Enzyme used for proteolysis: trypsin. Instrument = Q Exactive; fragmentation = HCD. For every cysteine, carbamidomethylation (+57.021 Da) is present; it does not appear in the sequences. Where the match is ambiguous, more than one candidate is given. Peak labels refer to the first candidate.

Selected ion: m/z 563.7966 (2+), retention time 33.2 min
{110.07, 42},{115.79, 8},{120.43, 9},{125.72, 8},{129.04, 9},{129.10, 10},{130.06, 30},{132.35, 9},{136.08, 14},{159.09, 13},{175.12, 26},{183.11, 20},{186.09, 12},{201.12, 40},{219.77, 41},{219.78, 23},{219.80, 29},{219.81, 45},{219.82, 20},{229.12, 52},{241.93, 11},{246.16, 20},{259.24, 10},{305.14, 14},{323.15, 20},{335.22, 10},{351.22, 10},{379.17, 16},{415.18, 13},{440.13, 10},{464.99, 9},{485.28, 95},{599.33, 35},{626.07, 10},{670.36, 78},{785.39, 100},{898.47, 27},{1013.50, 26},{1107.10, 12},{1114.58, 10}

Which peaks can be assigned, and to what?
175.12 y1
186.09 internal AN
201.12 a2
229.12 b2
246.16 y2
415.18 internal DIDA
485.28 y5
599.33 y6
670.36 y7
785.39 y8
898.47 y9
1013.50 y10

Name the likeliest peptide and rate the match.
LDIDANPAAAR [firm, 99%]

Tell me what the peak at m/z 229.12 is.
The peak at m/z 229.12 comes from b2, that is, the first 2 residues (LD), charge 1+.

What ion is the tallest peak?
Assignment for m/z 785.39: y8, i.e. the last 8 residues (DANPAAAR), charge 1+.

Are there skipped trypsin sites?
Missed cleavages: none.